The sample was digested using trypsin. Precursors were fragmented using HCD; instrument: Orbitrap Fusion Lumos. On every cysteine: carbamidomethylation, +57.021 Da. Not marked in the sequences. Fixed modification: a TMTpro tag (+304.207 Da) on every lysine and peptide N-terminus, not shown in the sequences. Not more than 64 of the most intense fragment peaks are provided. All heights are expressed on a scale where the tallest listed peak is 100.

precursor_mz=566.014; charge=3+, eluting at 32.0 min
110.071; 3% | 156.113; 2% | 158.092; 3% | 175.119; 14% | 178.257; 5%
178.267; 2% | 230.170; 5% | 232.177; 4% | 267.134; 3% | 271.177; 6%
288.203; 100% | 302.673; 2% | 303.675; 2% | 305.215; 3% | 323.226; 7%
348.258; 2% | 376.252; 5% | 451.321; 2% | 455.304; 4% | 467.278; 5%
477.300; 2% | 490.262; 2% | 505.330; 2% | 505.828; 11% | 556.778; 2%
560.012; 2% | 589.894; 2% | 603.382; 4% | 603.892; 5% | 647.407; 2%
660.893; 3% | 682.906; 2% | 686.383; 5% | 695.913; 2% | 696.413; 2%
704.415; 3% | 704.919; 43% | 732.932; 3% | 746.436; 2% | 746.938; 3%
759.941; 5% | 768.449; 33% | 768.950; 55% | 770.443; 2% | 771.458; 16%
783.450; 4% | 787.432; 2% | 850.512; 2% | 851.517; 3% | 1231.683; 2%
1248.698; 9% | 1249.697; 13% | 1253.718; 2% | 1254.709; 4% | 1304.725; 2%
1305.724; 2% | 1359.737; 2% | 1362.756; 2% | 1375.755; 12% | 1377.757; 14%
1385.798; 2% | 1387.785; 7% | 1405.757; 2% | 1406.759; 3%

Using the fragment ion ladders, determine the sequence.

Precursor (3+) at m/z 566.014: neutral mass 1695.020 Da.

y ladder, starting at 19.018 for water plus a proton, read from the C-terminus:
y1 175.119: +156.101 = R
y2 288.203: +113.084 = L/I
y4 490.262: +202.059 = possibly A + M, or D + S
y6 686.383: +196.121 = possibly P + V
y7 787.432: +101.049 = T
Last y -> MH+ (whole peptide): 908.60 = residues not identified by this step

Here is the b series, read from the N-terminus and starting from a proton (1.007):
b1 376.252: +375.245 = A with the terminal +304.21
b2 477.300: +101.048 = T

Joining the ladders at b 477.300 and y 787.432: 432.30 = K(+304.21)

From these steps alone: ATKT<196.121><202.059>LR. Each L may be isoleucine.

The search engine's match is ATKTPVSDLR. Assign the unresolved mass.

- PV: calculated 196.121, observed 196.121
- SD: calculated 202.059, observed 202.059
The peptide's calculated mass is 1695.018 Da.

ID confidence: very strong
Fragment annotation: 288.203 is y2, 704.919 is b8++, 175.119 is y1, 505.828 is b4++, 271.177 is y2-NH3, 376.252 is b1, 686.383 is y6, 603.892 is b6++, 455.304 is b3++, 305.215 is cleaved tag, 158.092 is y1-NH3, 660.893 is y9++, 696.413 is b8-H2O++ iso1, 787.432 is y7, 477.300 is b2, 695.913 is b8-H2O++, 348.258 is a1, 647.407 is b7++, 490.262 is y4, 560.012 is precursor-H2O+++